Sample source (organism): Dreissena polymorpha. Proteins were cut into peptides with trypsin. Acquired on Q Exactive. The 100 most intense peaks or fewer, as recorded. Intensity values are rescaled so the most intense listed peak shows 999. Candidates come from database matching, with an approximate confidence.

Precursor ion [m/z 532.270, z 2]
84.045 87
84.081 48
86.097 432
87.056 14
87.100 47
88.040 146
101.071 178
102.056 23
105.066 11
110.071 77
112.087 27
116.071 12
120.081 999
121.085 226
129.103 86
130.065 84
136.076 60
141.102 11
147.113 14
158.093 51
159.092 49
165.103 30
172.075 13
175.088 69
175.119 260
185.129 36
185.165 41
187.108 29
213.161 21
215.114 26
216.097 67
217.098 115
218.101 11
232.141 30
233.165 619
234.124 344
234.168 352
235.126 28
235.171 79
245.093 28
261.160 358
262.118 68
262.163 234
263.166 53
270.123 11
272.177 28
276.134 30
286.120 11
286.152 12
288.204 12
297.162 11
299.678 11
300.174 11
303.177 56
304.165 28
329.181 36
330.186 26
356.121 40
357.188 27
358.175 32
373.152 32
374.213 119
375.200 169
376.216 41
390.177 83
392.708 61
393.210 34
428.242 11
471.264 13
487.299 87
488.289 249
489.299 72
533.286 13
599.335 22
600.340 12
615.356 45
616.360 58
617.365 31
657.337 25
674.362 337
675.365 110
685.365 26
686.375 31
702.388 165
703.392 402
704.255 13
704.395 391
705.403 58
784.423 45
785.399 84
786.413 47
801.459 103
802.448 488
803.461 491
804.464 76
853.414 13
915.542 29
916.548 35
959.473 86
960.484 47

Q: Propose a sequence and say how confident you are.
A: {"NFQWIAER": "99%"}

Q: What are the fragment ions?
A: 175.12 y1, 304.17 y2, 375.20 y3, 674.36 y5, 262.12 b2, 390.18 b3, 158.09 y1-17, 286.15 y2-18, 357.19 y3-18, 358.18 y3-17, 657.34 y5-17, 785.40 y6-17, 392.71 y6-18(2+), 245.09 b2-17, 373.15 b3-17, 87.06 a1, 234.12 a2, 185.13 internal-IA, 276.13 internal-FQ, 84.05 imm(E-18), 86.10 imm(L/I), 101.07 imm(Q), 102.06 imm(E), 112.09 imm(R-17), 120.08 imm(F), 159.09 imm(W), 87.10 imm(L/I) M+1, 121.09 imm(F) M+1, 235.13 a2 M+1, 393.21 y6-18(2+) M+1, 675.37 y5 M+1
Apparently also in the isolation window: FLVSQLAAGR, 2+, precursor 531.31. Ions: 232.14 y2, 261.16 b2, 303.18 y3, 374.21 y4, 487.30 y5, 615.36 y6, 702.39 y7, 801.46 y8